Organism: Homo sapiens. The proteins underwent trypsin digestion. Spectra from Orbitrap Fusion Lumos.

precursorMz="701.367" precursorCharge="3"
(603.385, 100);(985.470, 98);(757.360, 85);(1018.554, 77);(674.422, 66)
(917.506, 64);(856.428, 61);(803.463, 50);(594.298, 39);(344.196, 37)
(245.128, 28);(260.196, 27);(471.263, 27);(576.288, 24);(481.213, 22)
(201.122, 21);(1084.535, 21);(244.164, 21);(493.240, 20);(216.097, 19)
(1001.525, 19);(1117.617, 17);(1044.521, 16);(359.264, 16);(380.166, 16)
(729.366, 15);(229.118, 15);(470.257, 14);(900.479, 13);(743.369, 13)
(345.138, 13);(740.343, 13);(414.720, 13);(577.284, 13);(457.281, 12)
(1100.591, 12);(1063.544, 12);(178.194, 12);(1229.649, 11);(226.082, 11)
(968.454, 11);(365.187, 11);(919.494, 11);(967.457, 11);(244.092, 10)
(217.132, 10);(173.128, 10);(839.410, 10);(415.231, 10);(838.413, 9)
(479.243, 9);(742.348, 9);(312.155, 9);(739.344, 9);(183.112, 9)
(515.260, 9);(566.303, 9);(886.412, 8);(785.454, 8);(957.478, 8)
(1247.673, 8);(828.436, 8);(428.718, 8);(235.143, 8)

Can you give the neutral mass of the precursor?
It comes to 2101.079 Da, via (m/z − 1.00728) × 3.

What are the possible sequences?
NQHTLYVEVTNEAPFVLK, 99%

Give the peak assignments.
y2+ 260.20; y3+ 359.26; y5+ 603.39; y6+ 674.42; y7+ 803.46; y8+ 917.51; y9+ 1018.55; y10+ 1117.62; b3+ 380.17; b4+ 481.21; b5+ 594.30; b6+ 757.36; b7+ 856.43; b7++ 428.72; b8+ 985.47; b8++ 493.24; b9+ 1084.54; y7-H2O+ 785.45; y8-NH3+ 900.48; y9-NH3+ 1001.53; y10-NH3+ 1100.59; b2-NH3+ 226.08; b5-H2O+ 576.29; b6-H2O+ 739.34; b7-H2O+ 838.41; b7-NH3+ 839.41; b8-H2O+ 967.46; a5+ 566.30; a6+ 729.37; a7+ 828.44; a8+ 957.48; internal VT-CO 173.13; internal VT-H2O 183.11; internal VT 201.12; internal TN 216.10; internal PF-CO 217.13; internal VE 229.12; internal NE 244.09; internal PF 245.13; internal PFV 344.20; internal TNE 345.14; internal APFV 415.23; internal PFVL 457.28; internal HTLY 515.26; b8-H2O+ iso1 968.45